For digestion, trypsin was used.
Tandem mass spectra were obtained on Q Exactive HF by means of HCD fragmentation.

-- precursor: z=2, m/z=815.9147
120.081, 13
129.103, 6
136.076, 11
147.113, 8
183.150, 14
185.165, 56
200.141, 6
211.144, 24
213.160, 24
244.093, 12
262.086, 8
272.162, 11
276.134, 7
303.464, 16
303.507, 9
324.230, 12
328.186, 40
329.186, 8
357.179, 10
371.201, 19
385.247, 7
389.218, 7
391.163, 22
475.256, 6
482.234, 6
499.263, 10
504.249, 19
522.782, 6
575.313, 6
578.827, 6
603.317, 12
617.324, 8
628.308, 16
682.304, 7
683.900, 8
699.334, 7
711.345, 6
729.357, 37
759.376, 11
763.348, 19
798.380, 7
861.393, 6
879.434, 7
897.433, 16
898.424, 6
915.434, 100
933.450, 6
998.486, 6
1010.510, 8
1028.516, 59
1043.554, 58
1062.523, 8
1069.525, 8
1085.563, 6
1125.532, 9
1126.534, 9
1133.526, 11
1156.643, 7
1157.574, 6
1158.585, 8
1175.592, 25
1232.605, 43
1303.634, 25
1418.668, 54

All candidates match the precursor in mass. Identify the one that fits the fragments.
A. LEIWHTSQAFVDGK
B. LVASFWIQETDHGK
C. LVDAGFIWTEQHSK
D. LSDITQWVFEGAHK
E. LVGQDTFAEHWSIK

It is C, LVDAGFIWTEQHSK. b and y ion matches: 2 for A, 5 for B, 16 for C, 2 for D and 4 for E.

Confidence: high, 99%
Peak identities:
- 147.11: y1+ +K
- 371.20: y3+ +HS
- 499.26: y4+ +Q
- 628.31: y5+ +E
- 729.36: y6+ +T
- 915.43: y7+ +W
- 1028.52: y8+ +I
- 1175.59: y9+ +F
- 1232.61: y10+ +G
- 1303.63: y11+ +A
- 1418.67: y12+ +D
- 759.38: y13++ +V
- 213.16: b2+ +LV
- 328.19: b3+ +D
- 603.32: b6+ +AGF
- 699.33: b12++
- 129.10: y1-H2O+
- 482.23: y4-NH3+
- 711.35: y6-H2O+
- 897.43: y7-H2O+
- 1010.51: y8-H2O+
- 1157.57: y9-H2O+
- 185.17: a2+
- 244.09: int DAG
- 276.13: int AGF
- 389.22: int AGFI
- 391.16: int DAGF
- 120.08: imm(F)
- 1158.59: y9-H2O+ isotope